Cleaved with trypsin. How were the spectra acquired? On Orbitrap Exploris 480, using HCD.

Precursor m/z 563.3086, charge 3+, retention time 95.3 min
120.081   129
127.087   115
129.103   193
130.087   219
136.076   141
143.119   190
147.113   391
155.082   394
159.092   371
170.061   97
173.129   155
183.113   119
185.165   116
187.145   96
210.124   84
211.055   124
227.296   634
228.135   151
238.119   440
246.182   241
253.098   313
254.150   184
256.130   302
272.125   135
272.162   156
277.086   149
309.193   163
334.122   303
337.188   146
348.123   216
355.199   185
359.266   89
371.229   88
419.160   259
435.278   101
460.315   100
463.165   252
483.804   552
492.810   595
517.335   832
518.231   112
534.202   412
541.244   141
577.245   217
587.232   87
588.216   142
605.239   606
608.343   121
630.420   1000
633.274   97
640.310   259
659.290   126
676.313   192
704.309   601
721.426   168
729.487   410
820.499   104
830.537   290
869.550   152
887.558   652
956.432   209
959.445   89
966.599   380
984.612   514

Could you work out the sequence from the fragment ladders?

The precursor appears at m/z 563.3086 with charge 3+; its neutral mass is 1686.904 Da.

The y series goes from the C-terminus, and its starting value is water plus a proton (19.018):
y1 147.113: +128.095 = K
y2 246.182: +99.069 = V
y3 359.266: +113.084 = L/I
y4 460.315: +101.049 = T
y5 517.335: +57.020 = G
y6 630.420: +113.085 = L/I
y7 729.487: +99.067 = V
y8 830.537: +101.050 = T
y9 887.558: +57.021 = G
y10 984.612: +97.054 = P
Subtracting the last y ion from MH+: 703.30 = an open gap

b series read N-terminus first; origin at a proton (1.007):
b2 334.122: +333.115 = a gap, perhaps M(+15.99) + W
b3 463.165: +129.043 = E
b4 534.202: +71.037 = A
b5 605.239: +71.037 = A
b6 704.309: +99.070 = V

Putting the steps together: (333.115 Da)EAAVPGTVLGTLVK. This is not a full sequence. L = Leu or Ile.

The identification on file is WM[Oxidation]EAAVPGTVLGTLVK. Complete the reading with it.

WM[Oxidation] accounts for the 333.115 gap (calc. 333.115).
Total: 1686.901 Da calculated, 1686.904 Da from the precursor.

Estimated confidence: 0.99
Assignments: {"internal-PG-CO": 127.09, "y1-H2O": 129.10, "y1-NH3": 130.09, "y1": 147.11, "internal-PG": 155.08, "W immonium": 159.09, "internal-PGT-H2O": 238.12, "y2": 246.18, "internal-VPG": 254.15, "internal-PGT": 256.13, "internal-EAA": 272.13, "internal-LGT": 272.16, "internal-M[Oxidation]E": 277.09, "b2": 334.12, "internal-M[Oxidation]EA": 348.12, "internal-VPGT": 355.20, "y3": 359.27, "internal-GTVL": 371.23, "internal-M[Oxidation]EAA": 419.16, "y9-H2O++": 435.28, "y4": 460.32, "b3": 463.17, "y10-H2O++": 483.80, "y10++": 492.81, "y5": 517.34, "b4": 534.20, "b5-CH4SO": 541.24, "a5": 577.25, "b5-H2O": 587.23, "b5": 605.24, "y6": 630.42, "b6-CH4SO": 640.31, "a6": 676.31, "b6": 704.31, "y7": 729.49, "y8": 830.54, "y9-H2O": 869.55, "y9": 887.56, "y10-H2O": 966.60, "y10": 984.61}